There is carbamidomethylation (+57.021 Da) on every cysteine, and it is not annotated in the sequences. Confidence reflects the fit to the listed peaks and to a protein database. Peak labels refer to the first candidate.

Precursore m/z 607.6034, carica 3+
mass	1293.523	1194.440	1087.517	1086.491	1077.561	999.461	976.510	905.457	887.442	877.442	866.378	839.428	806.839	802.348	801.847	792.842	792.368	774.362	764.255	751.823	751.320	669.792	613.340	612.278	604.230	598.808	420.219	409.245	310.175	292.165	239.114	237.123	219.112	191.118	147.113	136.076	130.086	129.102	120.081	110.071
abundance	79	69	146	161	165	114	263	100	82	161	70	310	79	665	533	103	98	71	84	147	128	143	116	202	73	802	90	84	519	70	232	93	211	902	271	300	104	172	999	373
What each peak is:
147.113,y1 +K
310.175,y2 +Y
409.245,y3 +V
839.428,y7
420.219,y7++
999.461,y8 +C
1086.491,y9 +S
612.278,y10++ +H
669.792,y11++ +D
751.320,y12++ +Y
801.847,y13++ +T
219.112,b2 +AF
129.102,y1-H2O
130.086,y1-NH3
792.842,y13-H2O++
866.378,y14-H2O++
191.118,a2
292.165,a3
110.071,immonium H
120.081,immonium F
136.076,immonium Y
751.823,y12++ iso1
802.348,y13++ iso1
Interpretation: AFTYDHSCPEGFVYK (0.99)
PTMs: only the fixed ones | Elemental formula: C84H113N19O25S | Explained intensity: 71% | Bond coverage: 10 of 14 | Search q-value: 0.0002 | Measured neutral mass: 1819.788 Da | Residues whose order the peaks leave open: A1-F2, P9-F12

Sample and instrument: The sample: run type: standard; material: synthetic tryptic peptide pool. Tandem mass spectra were obtained on Orbitrap Fusion ETD by means of HCD fragmentation. No biological sample was used; the peptides were synthesised.